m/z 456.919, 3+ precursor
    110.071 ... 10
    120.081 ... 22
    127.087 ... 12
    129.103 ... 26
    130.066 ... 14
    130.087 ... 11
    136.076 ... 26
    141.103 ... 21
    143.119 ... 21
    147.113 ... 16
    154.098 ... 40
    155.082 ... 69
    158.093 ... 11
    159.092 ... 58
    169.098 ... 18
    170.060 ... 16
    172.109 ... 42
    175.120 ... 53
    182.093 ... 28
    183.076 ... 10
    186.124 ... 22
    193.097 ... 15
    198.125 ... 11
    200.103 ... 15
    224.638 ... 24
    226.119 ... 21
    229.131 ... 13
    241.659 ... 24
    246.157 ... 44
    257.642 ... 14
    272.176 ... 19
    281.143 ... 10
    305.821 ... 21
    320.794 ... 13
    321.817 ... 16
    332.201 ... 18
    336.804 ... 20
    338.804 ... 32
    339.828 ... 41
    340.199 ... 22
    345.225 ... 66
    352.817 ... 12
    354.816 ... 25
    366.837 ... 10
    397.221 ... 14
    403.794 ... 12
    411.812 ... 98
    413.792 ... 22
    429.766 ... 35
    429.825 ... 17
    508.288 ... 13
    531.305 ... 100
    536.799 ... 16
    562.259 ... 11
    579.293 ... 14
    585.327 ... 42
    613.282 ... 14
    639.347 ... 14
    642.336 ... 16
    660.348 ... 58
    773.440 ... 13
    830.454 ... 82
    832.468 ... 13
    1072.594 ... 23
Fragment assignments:
m/z 175.120: y1
m/z 246.157: y2
m/z 345.225: y3
m/z 531.305: y4
m/z 660.348: y5
m/z 773.440: y6
m/z 830.454: y7
m/z 508.288: y8(2+)
m/z 1072.594: y9
m/z 536.799: y9(2+)
m/z 585.327: y10(2+)
m/z 200.103: b2
m/z 158.093: y1-NH3
m/z 229.131: y2-NH3
m/z 257.642: y4-NH3(2+)
m/z 642.336: y5-H2O
m/z 182.093: b2-H2O
m/z 183.076: b2-NH3
m/z 579.293: b6-NH3
m/z 172.109: a2
m/z 127.087: internal PG-CO
m/z 141.103: internal AP-CO
m/z 155.082: internal PG
m/z 169.098: internal AP
m/z 226.119: internal APG
m/z 340.199: internal PGK[+57.0215]
m/z 397.221: internal PGK[+57.0215]G
m/z 639.347: internal PGK[+57.0215]GLE
m/z 159.092: W immonium
Assignment: QAPGK[+57.0215]GLEWVAR, probability 90%
Modifications: carbamidomethylation on K5; Calculated mass: 1367.7310 Da; Bond coverage: 10 of 11; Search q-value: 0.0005; Observed mass: 1367.735 Da; Order not fixed by the main ion series: Q1-A2

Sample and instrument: Enzyme: trypsin. The instrument was Orbitrap Fusion Lumos, and the fragmentation method was HCD.